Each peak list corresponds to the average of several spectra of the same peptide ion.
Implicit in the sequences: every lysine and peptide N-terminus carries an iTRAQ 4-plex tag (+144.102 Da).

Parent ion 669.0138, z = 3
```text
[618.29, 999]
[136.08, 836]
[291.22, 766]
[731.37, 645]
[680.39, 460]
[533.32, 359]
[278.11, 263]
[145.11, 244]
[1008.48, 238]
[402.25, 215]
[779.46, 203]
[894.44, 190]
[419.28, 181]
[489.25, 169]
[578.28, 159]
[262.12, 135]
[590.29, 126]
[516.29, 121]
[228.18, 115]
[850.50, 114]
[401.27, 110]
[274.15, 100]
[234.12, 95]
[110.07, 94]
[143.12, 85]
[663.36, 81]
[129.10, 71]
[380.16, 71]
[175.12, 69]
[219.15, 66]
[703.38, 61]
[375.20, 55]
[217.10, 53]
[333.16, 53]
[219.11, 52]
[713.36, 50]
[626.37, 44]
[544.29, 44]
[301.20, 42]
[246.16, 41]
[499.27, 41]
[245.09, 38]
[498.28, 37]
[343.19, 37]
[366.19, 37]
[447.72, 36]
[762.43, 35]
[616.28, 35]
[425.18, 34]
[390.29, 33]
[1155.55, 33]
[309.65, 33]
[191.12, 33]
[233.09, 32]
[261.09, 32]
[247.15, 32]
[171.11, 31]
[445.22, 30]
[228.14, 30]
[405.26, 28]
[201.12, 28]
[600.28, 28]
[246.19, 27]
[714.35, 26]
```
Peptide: ETNEIYNFAVFNQK
Certainty: 99%
Calculated monoisotopic mass: 2004.0196 Da; Share of listed intensity explained: 85%; Bonds covered: 13 of 13
Fragment annotation: imm(Y) at 136.08; internal-AV-CO at 143.12; intact tag at 145.11; internal-AV at 171.11; internal-FA-CO at 191.12; internal-FA at 219.11; internal-VF-CO at 219.15; internal-NF-CO at 234.12; a1 at 246.16; internal-VF at 247.15; internal-NF at 262.12; b1 at 274.15; internal-YN at 278.11; y1 at 291.22; internal-NFA at 333.16; b2 at 375.20; y2-H2O at 401.27; y2-NH3 at 402.25; y2 at 419.28; internal-YNF at 425.18; b3 at 489.25; y3-NH3 at 516.29; y3 at 533.32; y12^3 at 544.29; a4 at 590.29; b4-H2O at 600.28; b4 at 618.29; y4 at 680.39; a5 at 703.38; b5-H2O at 713.36; b5-NH3 at 714.35; b5 at 731.37; y5-NH3 at 762.43; y5 at 779.46; y6 at 850.50; b6 at 894.44; b7 at 1008.48; b8 at 1155.55

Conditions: Organism: Plasmodium falciparum. Fragmentation mode: HCD.